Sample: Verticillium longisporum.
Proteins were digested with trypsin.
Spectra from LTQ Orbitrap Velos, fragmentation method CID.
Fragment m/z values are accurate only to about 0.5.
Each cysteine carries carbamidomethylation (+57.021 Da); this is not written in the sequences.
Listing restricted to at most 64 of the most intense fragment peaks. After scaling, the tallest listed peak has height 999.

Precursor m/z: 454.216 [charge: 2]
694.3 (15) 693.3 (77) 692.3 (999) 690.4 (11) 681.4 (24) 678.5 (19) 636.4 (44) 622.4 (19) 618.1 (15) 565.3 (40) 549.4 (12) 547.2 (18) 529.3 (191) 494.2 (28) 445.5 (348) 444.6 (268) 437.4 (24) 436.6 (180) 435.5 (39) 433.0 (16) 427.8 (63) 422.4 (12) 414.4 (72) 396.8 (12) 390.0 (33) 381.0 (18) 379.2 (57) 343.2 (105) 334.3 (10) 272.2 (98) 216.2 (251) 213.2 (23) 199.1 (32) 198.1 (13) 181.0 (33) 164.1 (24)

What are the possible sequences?
SQYDAAPR, probability 0.99

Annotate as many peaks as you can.
m/z 272.2: y2
m/z 343.2: y3
m/z 414.4: y4
m/z 529.3: y5
m/z 692.3: y6
m/z 216.2: b2
m/z 379.2: b3
m/z 494.2: b4
m/z 565.3: b5
m/z 636.4: b6
m/z 199.1: b2-NH3
m/z 445.5: parent-H2O++
m/z 693.3: y6 iso1

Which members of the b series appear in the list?
b2, b3, b4, b5 and b6.